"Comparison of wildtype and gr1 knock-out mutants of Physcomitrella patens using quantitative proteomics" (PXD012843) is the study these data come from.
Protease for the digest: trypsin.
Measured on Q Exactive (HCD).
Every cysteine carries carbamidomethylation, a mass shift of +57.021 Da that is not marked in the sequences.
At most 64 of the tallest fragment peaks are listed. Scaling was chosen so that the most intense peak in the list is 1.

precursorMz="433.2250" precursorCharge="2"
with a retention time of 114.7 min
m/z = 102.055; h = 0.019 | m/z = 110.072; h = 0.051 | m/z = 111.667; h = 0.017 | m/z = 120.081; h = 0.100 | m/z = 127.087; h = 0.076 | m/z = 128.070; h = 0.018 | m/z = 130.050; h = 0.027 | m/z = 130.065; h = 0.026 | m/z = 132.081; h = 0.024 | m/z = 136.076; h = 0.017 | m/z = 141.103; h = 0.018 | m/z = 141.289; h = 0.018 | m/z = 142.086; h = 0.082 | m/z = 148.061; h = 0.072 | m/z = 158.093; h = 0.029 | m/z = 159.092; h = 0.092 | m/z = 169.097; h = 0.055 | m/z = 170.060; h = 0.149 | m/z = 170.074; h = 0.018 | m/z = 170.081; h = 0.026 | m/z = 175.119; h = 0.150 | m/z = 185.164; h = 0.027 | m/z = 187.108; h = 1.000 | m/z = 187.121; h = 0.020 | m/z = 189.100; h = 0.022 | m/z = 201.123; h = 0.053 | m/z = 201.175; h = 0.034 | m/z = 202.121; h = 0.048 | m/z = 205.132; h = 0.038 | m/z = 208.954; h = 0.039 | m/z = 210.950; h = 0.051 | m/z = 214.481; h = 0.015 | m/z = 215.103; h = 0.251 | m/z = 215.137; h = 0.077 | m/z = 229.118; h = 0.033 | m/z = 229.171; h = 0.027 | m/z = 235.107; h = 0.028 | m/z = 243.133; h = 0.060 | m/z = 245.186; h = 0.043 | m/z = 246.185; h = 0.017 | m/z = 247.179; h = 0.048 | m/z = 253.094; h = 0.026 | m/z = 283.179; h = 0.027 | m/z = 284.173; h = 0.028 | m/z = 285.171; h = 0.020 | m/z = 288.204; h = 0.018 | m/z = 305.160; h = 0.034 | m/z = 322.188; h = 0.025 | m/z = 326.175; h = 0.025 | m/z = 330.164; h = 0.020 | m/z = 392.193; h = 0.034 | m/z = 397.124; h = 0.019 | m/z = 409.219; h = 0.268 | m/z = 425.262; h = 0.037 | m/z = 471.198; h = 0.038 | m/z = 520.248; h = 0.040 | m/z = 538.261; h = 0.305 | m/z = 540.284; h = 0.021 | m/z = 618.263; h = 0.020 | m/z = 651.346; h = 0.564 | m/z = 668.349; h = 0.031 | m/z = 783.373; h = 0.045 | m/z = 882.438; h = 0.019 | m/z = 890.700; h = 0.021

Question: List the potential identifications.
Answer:
1. DVLESFR - near certain

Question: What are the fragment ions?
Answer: immonium E at 102.055; immonium F at 120.081; y1-17 at 158.093; y1 at 175.119; a2 at 187.108; b2 at 215.103; internal LE-28 at 215.137; internal SF at 235.107; internal LE at 243.133; y2-17 at 305.160; y2 at 322.188; y5^2 at 326.175; internal LES at 330.164; y3-17 at 392.193; y3 at 409.219; y4-18 at 520.248; y4 at 538.261; y5 at 651.346

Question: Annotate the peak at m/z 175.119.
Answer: The signal at m/z 175.119 corresponds to y1, namely the last residue (R), charge 1+.

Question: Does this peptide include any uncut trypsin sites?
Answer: None.

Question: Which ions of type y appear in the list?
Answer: y1, y2, y3, y4 and y5.